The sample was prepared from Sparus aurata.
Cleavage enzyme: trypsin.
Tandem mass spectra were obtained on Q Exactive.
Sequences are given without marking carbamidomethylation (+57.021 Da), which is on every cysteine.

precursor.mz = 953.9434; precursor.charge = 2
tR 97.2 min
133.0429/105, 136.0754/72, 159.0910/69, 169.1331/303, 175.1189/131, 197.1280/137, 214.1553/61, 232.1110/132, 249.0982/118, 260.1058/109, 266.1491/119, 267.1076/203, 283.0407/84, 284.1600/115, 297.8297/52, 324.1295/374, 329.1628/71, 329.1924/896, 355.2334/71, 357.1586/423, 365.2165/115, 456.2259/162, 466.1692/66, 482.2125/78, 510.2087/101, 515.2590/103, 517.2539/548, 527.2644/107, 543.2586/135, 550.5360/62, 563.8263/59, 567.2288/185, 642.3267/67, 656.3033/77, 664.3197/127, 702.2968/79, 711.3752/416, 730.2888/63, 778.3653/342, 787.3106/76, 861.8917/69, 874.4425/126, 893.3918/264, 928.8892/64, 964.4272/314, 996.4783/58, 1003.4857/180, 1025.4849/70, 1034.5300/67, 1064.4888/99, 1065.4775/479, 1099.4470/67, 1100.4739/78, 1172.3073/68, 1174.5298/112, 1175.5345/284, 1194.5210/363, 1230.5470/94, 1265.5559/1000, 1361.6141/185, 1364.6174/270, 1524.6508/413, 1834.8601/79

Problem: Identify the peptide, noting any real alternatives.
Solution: VSPVCVAETADNFPGGMR 0.98

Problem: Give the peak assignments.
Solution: y1 = 175.1189, y5 = 517.2539, y6 = 664.3197, y7 = 778.3653, y8 = 893.3918, y9 = 964.4272, y10 = 1065.4775, y11 = 1194.5210, y12 = 1265.5559, y13 = 1364.6174, y14 = 1524.6508, b3 = 284.1600, b5 = 543.2586, b6 = 642.3267, b3-H2O = 266.1491, b4-H2O = 365.2165, b10-H2O = 996.4783, internal-PV-CO = 169.1331, internal-PV = 197.1280, internal-VC-CO = 232.1110, internal-VC = 260.1058, internal-PVC = 357.1586, internal-PVCV = 456.2259, internal-PVCVA = 527.2644, internal-PVCVAE = 656.3033, immonium C(cam) = 133.0429

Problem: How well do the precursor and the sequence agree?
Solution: The deviation from the calculated m/z of 953.9429 is +0.5 ppm.

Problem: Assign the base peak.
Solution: Ion y12 is the peak at m/z 1265.5559: the last 12 residues (AETADNFPGGMR), charge 1+.

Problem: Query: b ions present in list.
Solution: b3, b5 and b6.